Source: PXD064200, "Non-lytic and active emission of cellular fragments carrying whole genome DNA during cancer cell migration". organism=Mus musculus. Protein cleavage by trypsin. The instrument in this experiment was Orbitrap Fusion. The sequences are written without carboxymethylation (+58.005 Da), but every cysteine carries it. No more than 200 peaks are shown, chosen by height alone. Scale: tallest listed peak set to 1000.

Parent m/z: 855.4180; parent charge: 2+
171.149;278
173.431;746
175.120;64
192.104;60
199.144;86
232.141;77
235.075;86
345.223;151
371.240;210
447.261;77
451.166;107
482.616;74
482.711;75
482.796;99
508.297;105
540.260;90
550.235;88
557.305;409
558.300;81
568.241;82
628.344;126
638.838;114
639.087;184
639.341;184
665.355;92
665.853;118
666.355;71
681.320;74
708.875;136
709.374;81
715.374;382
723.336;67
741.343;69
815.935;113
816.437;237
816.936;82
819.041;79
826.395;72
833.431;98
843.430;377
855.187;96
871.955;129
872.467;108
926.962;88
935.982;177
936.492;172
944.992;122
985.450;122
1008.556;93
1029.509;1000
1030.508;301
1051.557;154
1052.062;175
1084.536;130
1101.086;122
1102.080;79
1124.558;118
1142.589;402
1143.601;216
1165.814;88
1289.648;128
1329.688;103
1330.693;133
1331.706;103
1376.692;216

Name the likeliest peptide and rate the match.
VSM(+15.99)SFIWQSAPDIGR (very strong, 99%)

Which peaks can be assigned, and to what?
| m/z | ion |
|---|---|
| 175.12 | y1 |
| 232.14 | y2 |
| 345.22 | y3 |
| 557.31 | y5 |
| 628.34 | y6 |
| 715.37 | y7 |
| 843.43 | y8 |
| 1029.51 | y9 |
| 1142.59 | y10 |
| 1289.65 | y11 |
| 1376.69 | y12 |
| 568.24 | b5 |
| 681.32 | b6 |
| 826.40 | y8-NH3 |
| 550.24 | b5-H2O |
| 235.08 | internal-SM(+15.99) |
| 1030.51 | y9 13C |
| 1143.60 | y10 13C |

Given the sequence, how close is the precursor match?
A theoretical m/z of 855.4194 puts the error at -1.7 ppm.

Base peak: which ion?
The m/z 1029.509 peak is y9, meaning the last 9 residues (WQSAPDIGR), charge 1+.